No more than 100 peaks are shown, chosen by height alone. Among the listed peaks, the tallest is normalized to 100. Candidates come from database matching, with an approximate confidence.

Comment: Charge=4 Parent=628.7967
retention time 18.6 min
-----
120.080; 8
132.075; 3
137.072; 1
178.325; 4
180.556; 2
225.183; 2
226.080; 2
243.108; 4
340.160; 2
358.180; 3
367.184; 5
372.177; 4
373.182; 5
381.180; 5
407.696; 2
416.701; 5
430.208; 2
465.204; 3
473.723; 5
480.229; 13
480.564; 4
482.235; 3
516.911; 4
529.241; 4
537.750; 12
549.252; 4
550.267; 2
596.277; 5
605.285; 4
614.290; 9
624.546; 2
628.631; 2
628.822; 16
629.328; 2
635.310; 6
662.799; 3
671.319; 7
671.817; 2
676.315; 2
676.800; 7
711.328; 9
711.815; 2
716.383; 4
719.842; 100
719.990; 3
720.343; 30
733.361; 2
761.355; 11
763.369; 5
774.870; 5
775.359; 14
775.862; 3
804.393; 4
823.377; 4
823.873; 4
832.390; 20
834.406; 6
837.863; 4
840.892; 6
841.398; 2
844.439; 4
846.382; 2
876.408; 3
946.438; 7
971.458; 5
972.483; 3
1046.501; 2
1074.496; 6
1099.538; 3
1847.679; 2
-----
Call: TRN[+0.9840]GPSFANQPNQQHAQSSQASR (0.98)
Mods: deamidation on N3
Calculated mass: 2511.1599 Da
Precursor mass error: -0.9 ppm
Explained intensity: 80%
Backbone bonds with an ion: 13 of 22
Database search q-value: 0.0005
Order not shown by the fragments: T1-N3, P5-S6, N12-Q13, S18-R23
Ions assigned: 719.842 -> y13²⁺, 720.343 -> y13²⁺ iso1, 832.390 -> b8, 775.359 -> y14-NH3²⁺, 480.229 -> y13³⁺, 537.750 -> b10²⁺, 761.355 -> b7, 711.328 -> y13-NH3²⁺, 614.290 -> b6, 120.080 -> F immonium, 946.438 -> b9, 671.319 -> y12²⁺, 1074.496 -> b10, 635.310 -> y6, 834.406 -> y8, 840.892 -> y15²⁺, 367.184 -> y10³⁺, 373.182 -> b3, 763.369 -> y7, 381.180 -> b7²⁺, 416.701 -> b8²⁺, 473.723 -> b9²⁺, 596.277 -> b6-H2O, 971.458 -> y9, 774.870 -> y14-H2O²⁺, 243.108 -> int NQ, 529.241 -> b10-NH3²⁺, 605.285 -> y11-H2O²⁺, 372.177 -> b7-H2O²⁺, 480.564 -> y13³⁺ iso1, 775.862 -> y14-NH3²⁺ iso1, 876.408 -> y16²⁺, 662.799 -> y12-NH3²⁺, 1099.538 -> y10, 465.204 -> b9-NH3²⁺, 340.160 -> int NQP, 733.361 -> a7, 550.267 -> y10²⁺, 1046.501 -> a10, 671.817 -> y12²⁺ iso1, 676.315 -> int PNQQHA, 430.208 -> b4, 841.398 -> y15²⁺ iso1, 407.696 -> b8-H2O²⁺, 624.546 -> p-NH3⁴⁺

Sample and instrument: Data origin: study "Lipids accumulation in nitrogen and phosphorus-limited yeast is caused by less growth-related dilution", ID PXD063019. The study covers Yarrowia lipolytica and Rhodotorula toruloides. Sample details: strain: IFO0880; material: cells; method: label-free data-dependent acquisition, Orbitrap Fusion Lumos. enzyme=trypsin. For these spectra the fragmentation method was HCD.